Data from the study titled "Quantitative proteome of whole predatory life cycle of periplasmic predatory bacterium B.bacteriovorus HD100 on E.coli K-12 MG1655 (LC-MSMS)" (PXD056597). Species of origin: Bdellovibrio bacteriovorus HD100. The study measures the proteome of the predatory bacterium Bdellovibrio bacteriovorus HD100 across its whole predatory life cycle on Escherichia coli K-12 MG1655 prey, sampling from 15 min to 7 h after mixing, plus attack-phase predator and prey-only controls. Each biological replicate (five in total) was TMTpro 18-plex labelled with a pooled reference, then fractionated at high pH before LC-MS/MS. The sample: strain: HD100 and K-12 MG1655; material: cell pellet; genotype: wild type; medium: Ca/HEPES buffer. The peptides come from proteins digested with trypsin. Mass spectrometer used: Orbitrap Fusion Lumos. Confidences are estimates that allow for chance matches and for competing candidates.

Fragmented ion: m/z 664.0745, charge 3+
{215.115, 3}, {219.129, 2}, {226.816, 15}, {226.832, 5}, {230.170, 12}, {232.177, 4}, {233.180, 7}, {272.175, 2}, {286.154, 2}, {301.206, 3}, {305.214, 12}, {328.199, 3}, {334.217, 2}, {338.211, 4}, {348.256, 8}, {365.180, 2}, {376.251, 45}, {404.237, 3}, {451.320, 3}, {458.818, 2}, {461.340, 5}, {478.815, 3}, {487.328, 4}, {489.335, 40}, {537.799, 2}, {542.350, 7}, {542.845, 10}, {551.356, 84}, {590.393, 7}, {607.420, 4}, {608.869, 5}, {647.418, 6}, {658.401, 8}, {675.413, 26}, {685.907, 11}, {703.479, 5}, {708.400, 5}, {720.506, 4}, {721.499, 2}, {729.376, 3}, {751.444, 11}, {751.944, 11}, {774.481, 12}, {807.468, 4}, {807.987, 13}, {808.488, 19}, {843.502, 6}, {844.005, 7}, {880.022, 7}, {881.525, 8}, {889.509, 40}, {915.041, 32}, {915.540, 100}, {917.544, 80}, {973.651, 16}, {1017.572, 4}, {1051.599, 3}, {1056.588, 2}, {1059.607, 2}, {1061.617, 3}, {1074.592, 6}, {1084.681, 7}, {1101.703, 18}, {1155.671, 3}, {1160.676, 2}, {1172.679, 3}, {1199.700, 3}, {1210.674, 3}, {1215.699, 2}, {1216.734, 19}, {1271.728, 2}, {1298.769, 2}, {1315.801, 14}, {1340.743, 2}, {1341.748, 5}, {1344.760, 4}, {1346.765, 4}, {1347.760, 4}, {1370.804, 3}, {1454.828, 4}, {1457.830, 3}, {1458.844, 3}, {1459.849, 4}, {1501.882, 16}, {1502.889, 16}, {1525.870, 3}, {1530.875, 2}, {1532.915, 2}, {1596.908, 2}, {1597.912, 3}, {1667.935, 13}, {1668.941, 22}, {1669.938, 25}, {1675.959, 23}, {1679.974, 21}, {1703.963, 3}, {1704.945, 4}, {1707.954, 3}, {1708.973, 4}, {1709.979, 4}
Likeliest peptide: [+304.2071]-AIWVDQGPVLK[+304.2071]R
Chance of being right: 99%
PTMs: a TMTpro tag on the N-terminus and a TMTpro tag on K11 | Calculated mass: 1989.2021 Da | Error: -0.2 ppm | Bond coverage: 9 of 11 | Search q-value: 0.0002 | Species: Bdellovibrio bacteriovorus | Observed mass: 1989.202 Da | Order taken from the database: P8-V9, K11-R12
What each peak is: 607.420: y2, 720.506: y3, 458.818: y5²⁺, 973.651: y6, 487.328: y6²⁺, 1101.703: y7, 551.356: y7²⁺, 1216.734: y8, 608.869: y8²⁺, 1315.801: y9, 658.401: y9²⁺, 1501.882: y10, 751.444: y10²⁺, 807.987: y11²⁺, 376.251: b1, 489.335: b2, 675.413: b3, 774.481: b4, 889.509: b5, 1017.572: b6, 1074.592: b7, 590.393: y2-NH3, 703.479: y3-NH3, 478.815: y6-NH3²⁺, 1084.681: y7-NH3, 542.845: y7-NH3²⁺, 1199.700: y8-NH3, 1298.769: y9-NH3, 1056.588: b7-H2O, 348.256: a1, 461.340: a2, 647.418: a3, 286.154: int WV, 305.214: whole tag, 751.944: y10²⁺ iso1, 808.488: y11²⁺ iso1, 1502.889: y10 iso1